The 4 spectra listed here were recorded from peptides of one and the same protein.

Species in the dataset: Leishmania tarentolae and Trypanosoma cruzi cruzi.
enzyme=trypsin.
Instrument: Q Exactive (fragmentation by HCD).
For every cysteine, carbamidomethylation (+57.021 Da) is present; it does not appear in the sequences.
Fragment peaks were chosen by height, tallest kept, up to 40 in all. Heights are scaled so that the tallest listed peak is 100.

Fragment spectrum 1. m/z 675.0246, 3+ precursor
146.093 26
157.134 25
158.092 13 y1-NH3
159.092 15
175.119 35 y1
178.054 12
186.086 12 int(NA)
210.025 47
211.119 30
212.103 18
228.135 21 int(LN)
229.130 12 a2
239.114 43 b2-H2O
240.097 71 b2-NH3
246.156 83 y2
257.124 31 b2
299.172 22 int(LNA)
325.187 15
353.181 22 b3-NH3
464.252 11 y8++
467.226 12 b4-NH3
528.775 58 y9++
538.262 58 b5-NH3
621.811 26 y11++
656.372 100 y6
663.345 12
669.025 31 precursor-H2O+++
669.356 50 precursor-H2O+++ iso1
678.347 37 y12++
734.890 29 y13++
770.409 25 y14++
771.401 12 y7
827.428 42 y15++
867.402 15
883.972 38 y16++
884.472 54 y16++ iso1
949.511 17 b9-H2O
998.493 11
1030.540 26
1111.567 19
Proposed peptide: QQLNALLADERDPLAEAR (confident)

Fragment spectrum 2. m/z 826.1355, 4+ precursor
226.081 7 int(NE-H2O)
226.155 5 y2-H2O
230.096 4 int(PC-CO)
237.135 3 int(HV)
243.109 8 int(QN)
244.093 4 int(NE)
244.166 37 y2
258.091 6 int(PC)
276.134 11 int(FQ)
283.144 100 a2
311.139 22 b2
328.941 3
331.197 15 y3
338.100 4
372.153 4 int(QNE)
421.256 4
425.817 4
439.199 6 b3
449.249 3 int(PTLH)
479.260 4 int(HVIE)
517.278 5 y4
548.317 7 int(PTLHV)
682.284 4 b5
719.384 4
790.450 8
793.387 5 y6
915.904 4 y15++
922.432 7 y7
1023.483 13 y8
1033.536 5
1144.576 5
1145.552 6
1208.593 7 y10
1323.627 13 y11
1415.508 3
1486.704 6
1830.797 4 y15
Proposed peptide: YFQNEPTLHVIEPCSYDGKTEFEWSPK (confident)

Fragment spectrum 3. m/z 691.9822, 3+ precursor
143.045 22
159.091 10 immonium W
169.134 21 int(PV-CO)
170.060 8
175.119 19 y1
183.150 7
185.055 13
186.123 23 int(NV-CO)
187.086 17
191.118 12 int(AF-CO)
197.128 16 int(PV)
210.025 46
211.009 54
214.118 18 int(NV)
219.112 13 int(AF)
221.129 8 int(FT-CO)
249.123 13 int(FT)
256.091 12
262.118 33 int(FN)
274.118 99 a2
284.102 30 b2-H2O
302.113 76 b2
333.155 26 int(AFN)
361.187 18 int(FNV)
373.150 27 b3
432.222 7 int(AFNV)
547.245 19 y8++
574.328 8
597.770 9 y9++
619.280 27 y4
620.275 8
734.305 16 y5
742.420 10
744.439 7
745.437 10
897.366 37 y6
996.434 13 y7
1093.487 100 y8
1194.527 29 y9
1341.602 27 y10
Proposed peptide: DWAFNVFTPVYDFCHR (confident)

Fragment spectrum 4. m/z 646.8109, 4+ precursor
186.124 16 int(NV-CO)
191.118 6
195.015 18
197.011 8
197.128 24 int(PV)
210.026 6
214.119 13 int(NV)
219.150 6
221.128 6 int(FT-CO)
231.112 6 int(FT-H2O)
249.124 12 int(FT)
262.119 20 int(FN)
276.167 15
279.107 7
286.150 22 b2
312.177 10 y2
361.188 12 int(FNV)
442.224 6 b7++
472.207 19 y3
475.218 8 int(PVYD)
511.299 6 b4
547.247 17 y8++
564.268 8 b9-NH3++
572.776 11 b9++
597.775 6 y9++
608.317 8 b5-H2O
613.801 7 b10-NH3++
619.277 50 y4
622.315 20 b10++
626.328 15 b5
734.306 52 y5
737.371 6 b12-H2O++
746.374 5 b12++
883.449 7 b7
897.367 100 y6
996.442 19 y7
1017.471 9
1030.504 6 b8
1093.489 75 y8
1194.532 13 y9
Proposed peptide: REPKDWAFNVFTPVYDFCHR (confident)

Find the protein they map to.
Ribosomal protein S8 (LtaPh_1808100, A0A640KDX6, Leishmania tarentolae).

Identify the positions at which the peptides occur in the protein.
QQLNALLADERDPLAEAR (73-90), REPKDWAFNVFTPVYDFCHR (162-181), DWAFNVFTPVYDFCHR (166-181), YFQNEPTLHVIEPCSYDGKTEFEWSPK (232-258).

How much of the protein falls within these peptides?
65 out of 305 residues (21%).